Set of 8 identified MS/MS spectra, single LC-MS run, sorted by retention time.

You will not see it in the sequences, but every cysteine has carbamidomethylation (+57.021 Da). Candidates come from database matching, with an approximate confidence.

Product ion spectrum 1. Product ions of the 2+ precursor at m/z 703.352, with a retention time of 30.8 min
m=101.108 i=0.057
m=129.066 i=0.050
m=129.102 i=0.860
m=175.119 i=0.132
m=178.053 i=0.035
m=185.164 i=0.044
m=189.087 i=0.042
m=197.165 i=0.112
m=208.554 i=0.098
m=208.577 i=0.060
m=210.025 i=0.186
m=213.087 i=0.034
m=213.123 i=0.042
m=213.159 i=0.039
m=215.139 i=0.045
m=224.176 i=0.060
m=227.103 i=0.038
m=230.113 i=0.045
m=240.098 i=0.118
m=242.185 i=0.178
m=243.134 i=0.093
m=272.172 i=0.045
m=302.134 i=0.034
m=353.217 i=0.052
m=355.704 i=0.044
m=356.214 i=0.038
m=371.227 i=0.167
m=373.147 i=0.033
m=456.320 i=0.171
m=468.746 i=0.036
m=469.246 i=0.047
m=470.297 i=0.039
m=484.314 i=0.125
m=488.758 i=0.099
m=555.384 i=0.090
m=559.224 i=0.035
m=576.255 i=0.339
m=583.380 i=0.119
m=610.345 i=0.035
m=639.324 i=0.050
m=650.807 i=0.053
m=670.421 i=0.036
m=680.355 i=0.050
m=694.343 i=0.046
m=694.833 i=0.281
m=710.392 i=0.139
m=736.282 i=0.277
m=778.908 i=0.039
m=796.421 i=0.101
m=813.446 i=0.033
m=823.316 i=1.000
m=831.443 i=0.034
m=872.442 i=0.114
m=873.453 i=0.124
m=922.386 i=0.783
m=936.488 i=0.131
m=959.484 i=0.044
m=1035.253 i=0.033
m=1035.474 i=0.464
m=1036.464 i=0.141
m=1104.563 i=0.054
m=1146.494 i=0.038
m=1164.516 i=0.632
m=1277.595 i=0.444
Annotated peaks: y1 +R at 175.12; y5 at 576.26; y6 +C at 736.28; y7 +S at 823.32; y8 +V at 922.39; y9 +I at 1035.47; y10 +E at 1164.52; y11 +L at 1277.60; b2 +KL at 242.19; b3 +E at 371.23; b4 +I at 484.31; b5 +V at 583.38; b6 +S at 670.42; y5-NH3 at 559.22; y10-H2O at 1146.49; b2-H2O at 224.18; b3-H2O at 353.22; a1 at 101.11; a4 at 456.32; a5 at 555.38; p-H2O(2+) at 694.34; p-NH3(2+) at 694.83; IV-CO internal at 185.16; IV internal at 213.16; LE-CO internal at 215.14; LE internal at 243.13
Best candidate: KLEIVSCPSCGR [secure]
Mods: only the fixed ones
Chemical formula: C57H100N18O19S2
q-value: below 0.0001

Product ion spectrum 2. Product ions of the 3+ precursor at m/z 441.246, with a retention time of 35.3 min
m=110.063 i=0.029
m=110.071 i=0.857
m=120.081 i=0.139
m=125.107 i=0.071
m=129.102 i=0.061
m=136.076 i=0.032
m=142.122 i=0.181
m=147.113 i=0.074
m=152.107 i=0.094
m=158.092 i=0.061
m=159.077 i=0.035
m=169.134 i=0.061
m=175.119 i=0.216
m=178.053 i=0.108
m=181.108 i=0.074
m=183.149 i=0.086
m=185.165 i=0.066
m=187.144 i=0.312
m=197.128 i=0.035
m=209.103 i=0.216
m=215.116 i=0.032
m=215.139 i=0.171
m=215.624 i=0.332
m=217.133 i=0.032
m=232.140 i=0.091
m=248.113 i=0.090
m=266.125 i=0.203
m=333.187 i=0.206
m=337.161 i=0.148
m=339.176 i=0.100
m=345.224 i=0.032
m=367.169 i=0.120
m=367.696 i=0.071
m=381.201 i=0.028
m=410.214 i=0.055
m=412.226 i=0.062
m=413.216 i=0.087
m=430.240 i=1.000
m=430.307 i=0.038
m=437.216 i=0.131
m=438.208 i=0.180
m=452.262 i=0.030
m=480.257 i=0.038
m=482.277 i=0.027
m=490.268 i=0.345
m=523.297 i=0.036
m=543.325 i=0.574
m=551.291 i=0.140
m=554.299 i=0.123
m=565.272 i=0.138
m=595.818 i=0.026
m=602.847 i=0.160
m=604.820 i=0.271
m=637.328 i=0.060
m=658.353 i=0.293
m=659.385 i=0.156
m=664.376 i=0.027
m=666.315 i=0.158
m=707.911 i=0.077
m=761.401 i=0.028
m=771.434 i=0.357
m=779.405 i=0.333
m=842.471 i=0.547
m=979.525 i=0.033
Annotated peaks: y1 +R at 175.12; y2 +G at 232.14; y3 +T at 333.19; y4 +P at 430.24; y4(2+) at 215.62; y5 +L at 543.33; y6 +D at 658.35; y7 +L at 771.43; y8 +A at 842.47; y9 +H at 979.53; y9(2+) at 490.27; y11(2+) +GA at 554.30; y12(2+) +T at 604.82; b2 +LT at 215.14; b5 +GAH at 480.26; b6 +A at 551.29; b7 +L at 664.38; b8 +D at 779.41; y1-NH3 at 158.09; y2-NH3 at 215.12; y4-H2O at 412.23; y4-NH3 at 413.22; y12-H2O(2+) at 595.82; b2-H2O at 197.13; b8-H2O(2+) at 381.20; a2 at 187.14; a5 at 452.26; a6 at 523.30; TG internal at 159.08; AH-CO internal at 181.11; AH internal at 209.10; GAH internal at 266.13; GAHA internal at 337.16; TGAH internal at 367.17; HALD internal at 437.22; immonium H at 110.07
Best candidate: LTGAHALDLPTGR [secure]
Mods: none
Chemical formula: C57H96N18O18
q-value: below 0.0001

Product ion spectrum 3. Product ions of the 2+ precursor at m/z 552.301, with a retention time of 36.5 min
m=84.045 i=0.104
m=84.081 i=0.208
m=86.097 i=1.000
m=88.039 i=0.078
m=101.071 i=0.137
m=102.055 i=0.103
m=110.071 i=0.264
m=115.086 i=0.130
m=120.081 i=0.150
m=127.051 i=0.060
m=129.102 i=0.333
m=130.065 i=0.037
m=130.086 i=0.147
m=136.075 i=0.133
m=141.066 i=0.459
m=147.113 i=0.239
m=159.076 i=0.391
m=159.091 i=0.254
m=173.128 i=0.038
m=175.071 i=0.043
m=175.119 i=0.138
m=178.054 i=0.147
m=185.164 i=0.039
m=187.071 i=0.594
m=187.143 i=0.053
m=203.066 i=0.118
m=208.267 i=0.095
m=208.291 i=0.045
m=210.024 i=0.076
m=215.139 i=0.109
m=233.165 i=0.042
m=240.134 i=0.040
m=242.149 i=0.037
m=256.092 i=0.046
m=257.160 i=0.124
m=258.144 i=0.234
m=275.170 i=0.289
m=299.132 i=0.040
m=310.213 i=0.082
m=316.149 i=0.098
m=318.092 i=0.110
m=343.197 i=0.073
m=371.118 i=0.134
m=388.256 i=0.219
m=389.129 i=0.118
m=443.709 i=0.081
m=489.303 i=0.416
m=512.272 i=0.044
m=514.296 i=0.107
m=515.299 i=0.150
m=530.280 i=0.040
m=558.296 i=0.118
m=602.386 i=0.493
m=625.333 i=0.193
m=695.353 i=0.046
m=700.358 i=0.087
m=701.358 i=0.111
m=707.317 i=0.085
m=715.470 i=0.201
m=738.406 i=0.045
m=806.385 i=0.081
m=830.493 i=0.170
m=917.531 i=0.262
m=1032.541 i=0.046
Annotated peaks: y1 +K at 147.11; y2 +Q at 275.17; y3 +I at 388.26; y4 +T at 489.30; y5 +L at 602.39; y6 +L at 715.47; y7 +D at 830.49; y8 +S at 917.53; b2 +AD at 187.07; b4 +SD at 389.13; y1-H2O at 129.10; y1-NH3 at 130.09; y2-H2O at 257.16; y2-NH3 at 258.14; b3-H2O at 256.09; b4-H2O at 371.12; a2 at 159.08; DS-CO internal at 175.07; LT-CO internal at 187.14; DS internal at 203.07; LT internal at 215.14; IQ internal at 242.15; SDL internal at 316.15; DSD internal at 318.09; TIQ internal at 343.20; immonium Q-NH3 at 84.05; immonium K-NH3 at 84.08; immonium L/I at 86.10; immonium D at 88.04; immonium Q at 101.07
Best candidate: ADSDLLTIQK [secure]
Mods: none
Chemical formula: C47H82N12O18
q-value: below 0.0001

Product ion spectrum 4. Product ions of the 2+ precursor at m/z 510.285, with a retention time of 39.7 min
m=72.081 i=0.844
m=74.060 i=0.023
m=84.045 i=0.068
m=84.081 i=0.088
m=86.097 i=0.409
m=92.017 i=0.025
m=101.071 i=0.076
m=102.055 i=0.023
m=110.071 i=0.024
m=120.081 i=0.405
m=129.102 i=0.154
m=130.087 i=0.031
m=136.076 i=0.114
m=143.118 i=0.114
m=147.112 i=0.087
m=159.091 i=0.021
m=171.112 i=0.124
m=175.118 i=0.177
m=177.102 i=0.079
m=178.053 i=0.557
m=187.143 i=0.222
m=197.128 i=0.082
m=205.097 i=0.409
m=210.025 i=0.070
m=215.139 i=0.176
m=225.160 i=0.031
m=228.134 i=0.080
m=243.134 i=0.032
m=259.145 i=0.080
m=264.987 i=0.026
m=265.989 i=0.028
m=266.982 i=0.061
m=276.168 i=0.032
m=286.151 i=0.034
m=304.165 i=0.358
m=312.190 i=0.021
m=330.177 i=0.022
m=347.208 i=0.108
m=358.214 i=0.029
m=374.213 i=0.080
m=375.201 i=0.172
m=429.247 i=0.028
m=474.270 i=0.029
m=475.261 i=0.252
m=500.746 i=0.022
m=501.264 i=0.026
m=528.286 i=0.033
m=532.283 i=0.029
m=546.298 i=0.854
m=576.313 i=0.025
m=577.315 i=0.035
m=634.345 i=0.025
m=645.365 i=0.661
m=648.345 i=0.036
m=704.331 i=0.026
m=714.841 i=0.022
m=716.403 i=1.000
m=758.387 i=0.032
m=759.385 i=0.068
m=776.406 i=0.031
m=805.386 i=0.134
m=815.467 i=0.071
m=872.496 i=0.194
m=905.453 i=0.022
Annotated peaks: y1 +R at 175.12; y3 +AQ at 374.21; y4 +T at 475.26; y5 +A at 546.30; y6 +V at 645.37; y7 +A at 716.40; y8 +V at 815.47; y9 +G at 872.50; b2 +FG at 205.10; b3 +V at 304.17; b4 +A at 375.20; b5 +V at 474.27; y5-H2O at 528.29; b3-H2O at 286.15; a2 at 177.10; a3 at 276.17; a4 at 347.21; VA-CO internal at 143.12; VA internal at 171.11; GVA internal at 228.13; immonium V at 72.08; immonium T at 74.06; immonium Q-NH3 at 84.05; immonium Q at 101.07; immonium F at 120.08
Best candidate: FGVAVATAQR [secure]
Mods: none
Chemical formula: C45H74N14O13
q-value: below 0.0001

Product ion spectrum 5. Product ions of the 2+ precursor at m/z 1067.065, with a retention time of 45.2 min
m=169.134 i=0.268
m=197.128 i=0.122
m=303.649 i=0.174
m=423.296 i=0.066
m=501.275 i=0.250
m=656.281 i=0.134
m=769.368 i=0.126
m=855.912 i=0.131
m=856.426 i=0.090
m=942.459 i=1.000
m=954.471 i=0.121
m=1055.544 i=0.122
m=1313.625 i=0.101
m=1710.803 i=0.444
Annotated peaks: y5 at 501.28; y9 at 942.46; y10 +I at 1055.54; y12 +EE at 1313.63; y16(2+) at 855.91; b4 at 423.30; PV-CO internal at 169.13; PV internal at 197.13; PSNVEE internal at 656.28
Best candidate: LLPVPSNVEEIPNTEPGATR [probable]
Mods: none
Chemical formula: C93H153N25O32
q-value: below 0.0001

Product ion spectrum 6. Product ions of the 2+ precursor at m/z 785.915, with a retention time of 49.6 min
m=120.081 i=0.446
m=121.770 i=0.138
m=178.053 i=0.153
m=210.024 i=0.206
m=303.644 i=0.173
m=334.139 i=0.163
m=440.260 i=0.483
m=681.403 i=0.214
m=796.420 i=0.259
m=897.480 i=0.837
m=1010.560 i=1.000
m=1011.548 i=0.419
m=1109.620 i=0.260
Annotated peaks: y4 at 440.26; y7 +AGL at 681.40; y8 +D at 796.42; y9 +T at 897.48; y10 +L at 1010.56; y11 +V at 1109.62; FGE internal at 334.14; immonium F at 120.08
Best candidate: GAFGEVLTDAGLPAPR [probable]
Mods: none
Chemical formula: C70H111N19O22
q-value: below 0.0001

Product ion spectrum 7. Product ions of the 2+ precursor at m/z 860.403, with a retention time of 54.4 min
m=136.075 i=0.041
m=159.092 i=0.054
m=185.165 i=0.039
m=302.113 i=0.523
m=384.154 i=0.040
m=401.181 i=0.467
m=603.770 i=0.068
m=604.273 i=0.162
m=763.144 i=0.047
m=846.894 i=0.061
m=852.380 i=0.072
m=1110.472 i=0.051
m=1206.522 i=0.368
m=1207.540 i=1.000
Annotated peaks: y8 at 852.38; y12 at 1206.52; y12(2+) at 603.77; b2 +WD at 302.11; b3 +V at 401.18; immonium W at 159.09
Best candidate: WDVIPGAESDEAFGAR [probable]
Mods: none
Chemical formula: C76H110N20O26
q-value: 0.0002

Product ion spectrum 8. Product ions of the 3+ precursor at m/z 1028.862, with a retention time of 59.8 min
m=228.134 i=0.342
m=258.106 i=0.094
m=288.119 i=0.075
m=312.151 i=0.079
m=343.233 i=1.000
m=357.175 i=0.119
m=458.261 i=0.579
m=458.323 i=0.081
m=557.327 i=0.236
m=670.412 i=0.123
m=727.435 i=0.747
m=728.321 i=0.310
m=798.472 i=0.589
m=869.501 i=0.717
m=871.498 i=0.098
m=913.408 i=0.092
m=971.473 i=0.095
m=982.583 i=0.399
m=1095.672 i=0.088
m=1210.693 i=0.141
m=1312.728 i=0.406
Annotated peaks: y3 +PVK at 343.23; y4 +D at 458.26; y5 +V at 557.33; y6 +I at 670.41; y7 +G at 727.44; y8 +A at 798.47; y9 +A at 869.50; y10 +L at 982.58; y11 +L at 1095.67; y12 +D at 1210.69; b2 +VQ at 228.13; b3 +E at 357.18; b8 at 913.41; QE internal at 258.11; TGE internal at 288.12
Best candidate: VQEQGWGQGFNAATGELTDLLAAGIVDPVK [probable]
Mods: none
Chemical formula: C137H214N36O45
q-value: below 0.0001

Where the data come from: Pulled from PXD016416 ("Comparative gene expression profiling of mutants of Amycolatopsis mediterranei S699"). Material from Amycolatopsis mediterranei S699 was analysed. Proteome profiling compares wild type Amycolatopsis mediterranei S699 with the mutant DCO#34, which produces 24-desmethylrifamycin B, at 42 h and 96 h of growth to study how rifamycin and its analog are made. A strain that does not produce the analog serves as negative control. Sample details: material: cells. The proteins underwent trypsin digestion. Mass spectrometer: Q Exactive.